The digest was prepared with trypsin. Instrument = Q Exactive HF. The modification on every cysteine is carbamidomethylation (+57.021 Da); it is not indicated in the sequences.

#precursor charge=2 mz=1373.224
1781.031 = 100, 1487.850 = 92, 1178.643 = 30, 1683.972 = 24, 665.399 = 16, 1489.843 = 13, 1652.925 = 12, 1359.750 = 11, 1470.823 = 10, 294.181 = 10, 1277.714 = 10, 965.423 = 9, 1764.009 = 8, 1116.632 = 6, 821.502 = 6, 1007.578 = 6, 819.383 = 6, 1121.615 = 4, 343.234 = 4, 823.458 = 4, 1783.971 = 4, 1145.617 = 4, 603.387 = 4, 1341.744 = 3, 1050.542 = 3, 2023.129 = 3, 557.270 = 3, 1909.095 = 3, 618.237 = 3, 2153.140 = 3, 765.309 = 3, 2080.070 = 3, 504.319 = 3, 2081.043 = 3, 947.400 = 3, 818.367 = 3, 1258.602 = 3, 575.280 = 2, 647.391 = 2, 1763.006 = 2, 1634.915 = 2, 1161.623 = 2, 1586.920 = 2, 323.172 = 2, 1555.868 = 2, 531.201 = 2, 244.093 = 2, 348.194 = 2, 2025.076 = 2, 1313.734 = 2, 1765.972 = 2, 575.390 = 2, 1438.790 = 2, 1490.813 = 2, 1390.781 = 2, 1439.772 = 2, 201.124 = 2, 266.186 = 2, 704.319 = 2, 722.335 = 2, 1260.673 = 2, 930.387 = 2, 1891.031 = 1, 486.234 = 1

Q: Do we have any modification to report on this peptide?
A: No modification to report.

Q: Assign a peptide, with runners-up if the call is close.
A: SLFSSAENEPPVPLVGNWRPPQPVK
Conf.: firm

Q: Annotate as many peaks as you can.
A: 201.124 = b2, 244.093 = internal EN, 294.181 = internal PPV, 323.172 = internal PPQ, 343.234 = y3, 348.194 = b3, 504.319 = internal PPVPL, 575.280 = b6-H2O, 603.387 = internal PPVPLV, 665.399 = y6, 704.319 = b7-H2O, 722.335 = b7, 818.367 = b8-H2O, 821.502 = y7, 965.423 = b9, 1007.578 = y8, 1121.615 = y9, 1161.623 = y10-NH3, 1178.643 = y10, 1258.602 = b12, 1277.714 = y11, 1470.823 = y13-NH3, 1487.850 = y13, 1586.920 = y14, 1683.972 = y15, 1764.009 = y16-NH3, 1781.031 = y16, 2081.043 = b19, 2153.140 = y19

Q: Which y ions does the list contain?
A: y3, y6, y7, y8, y9, y10, y11, y13, y14, y15, y16 and y19.

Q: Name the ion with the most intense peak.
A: m/z: 1781.031 | Ion: y16 | Description: the last 16 residues (PPVPLVGNWRPPQPVK), charge 1+

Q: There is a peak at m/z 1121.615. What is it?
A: The peak at m/z 1121.615 is the ion y9, which here means the last 9 residues (NWRPPQPVK), charge 1+.

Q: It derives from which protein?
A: Carbonic anhydrase 3 (Ca3, P16015), residues 227 to 251.